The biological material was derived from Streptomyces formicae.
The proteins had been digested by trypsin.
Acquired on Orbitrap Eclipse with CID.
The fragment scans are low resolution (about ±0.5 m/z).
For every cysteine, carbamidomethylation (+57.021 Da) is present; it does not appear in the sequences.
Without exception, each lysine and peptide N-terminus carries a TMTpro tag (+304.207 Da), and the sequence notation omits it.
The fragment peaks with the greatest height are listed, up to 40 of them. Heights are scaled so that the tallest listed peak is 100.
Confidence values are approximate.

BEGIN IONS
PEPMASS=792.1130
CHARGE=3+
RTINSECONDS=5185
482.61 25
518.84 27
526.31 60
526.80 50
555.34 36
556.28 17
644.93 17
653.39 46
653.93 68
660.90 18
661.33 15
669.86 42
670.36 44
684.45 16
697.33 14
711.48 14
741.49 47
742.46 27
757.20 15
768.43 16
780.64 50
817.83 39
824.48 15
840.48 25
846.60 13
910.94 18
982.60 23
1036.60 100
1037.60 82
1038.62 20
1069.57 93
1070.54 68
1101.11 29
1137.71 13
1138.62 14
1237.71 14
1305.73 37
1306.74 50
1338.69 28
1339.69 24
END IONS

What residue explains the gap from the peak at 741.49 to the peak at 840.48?
The step is 98.99; valine (V) has residue mass 99.07 and matches it.

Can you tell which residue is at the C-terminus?
R (arginine).

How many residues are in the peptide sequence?
The peptide is 21 residues long.

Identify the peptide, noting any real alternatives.
FTGTLGTSPATPVVGEPLGIR
Match confidence: 99%
Runners-up: none

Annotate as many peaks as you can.
y_5+ at 555.34; y_6+ at 684.45; y_7+ at 741.49; y_8+ at 840.48; y_10+ at 1036.60; y_10++ at 518.84; y_11+ at 1137.71; y_13+ at 1305.73; y_13++ at 653.39; y_14++ at 697.33; b_4+ at 711.48; b_5+ at 824.48; b_7+ at 982.60; b_8+ at 1069.57; b_10+ at 1237.71; b_11+ at 1338.69; b_11++ at 670.36; b_14++ at 817.83; b_16++ at 910.94; b_20++ at 1101.11; b_11-H2O++ at 660.90; a_9+ at 1138.62; y_5+ isotope at 556.28; y_7+ isotope at 742.46; y_10+ isotope at 1037.60; b_8+ isotope at 1070.54; b_11+ isotope at 1339.69

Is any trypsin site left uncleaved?
No site was missed.

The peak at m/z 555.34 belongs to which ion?
What appears at m/z 555.34 is y_5+, namely the last 5 residues (PLGIR), charge 1+.

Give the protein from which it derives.
Ig-like domain repeat protein (KY5_5117, A0A291QFC0), residues 401 to 421.